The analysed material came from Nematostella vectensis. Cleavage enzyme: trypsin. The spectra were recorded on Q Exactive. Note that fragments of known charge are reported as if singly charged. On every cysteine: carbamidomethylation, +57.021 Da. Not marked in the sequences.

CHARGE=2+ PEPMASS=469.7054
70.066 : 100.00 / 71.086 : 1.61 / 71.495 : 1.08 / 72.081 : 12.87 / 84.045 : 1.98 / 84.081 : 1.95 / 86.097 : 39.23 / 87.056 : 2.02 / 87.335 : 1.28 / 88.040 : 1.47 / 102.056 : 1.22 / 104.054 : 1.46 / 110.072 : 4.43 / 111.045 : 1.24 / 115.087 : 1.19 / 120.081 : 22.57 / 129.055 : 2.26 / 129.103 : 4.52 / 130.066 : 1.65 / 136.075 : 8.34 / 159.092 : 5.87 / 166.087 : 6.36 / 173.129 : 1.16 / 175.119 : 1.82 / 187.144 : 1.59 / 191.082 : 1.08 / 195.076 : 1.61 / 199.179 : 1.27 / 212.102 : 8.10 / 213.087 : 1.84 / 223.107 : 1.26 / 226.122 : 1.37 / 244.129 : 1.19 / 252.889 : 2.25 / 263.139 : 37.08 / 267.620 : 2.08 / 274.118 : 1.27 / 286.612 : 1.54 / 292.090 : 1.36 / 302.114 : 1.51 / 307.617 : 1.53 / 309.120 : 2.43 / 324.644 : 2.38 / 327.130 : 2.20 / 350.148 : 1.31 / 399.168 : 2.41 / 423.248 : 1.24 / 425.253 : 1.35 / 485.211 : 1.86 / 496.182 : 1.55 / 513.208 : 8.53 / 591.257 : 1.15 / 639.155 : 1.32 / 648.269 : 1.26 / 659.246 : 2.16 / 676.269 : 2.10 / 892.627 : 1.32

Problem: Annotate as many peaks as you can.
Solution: P immonium = 70.066 | a1 = 87.056 | D immonium = 88.040 | F immonium = 120.081 | Y immonium = 136.075 | W immonium = 159.092 | y1 = 166.087 | b2-NH3 = 195.076 | b2 = 212.102 | int PD = 213.087 | y2 = 263.139 | int DW-CO = 274.118 | int DW = 302.114 | b3-H2O = 309.120 | b3 = 327.130 | int WY = 350.148 | int PDW = 399.168 | a4 = 485.211 | b4-NH3 = 496.182 | b4 = 513.208 | b5-NH3 = 659.246 | b5 = 676.269

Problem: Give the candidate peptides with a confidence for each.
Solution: NPDWYPF 95%

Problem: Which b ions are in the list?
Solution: b2, b3, b4 and b5.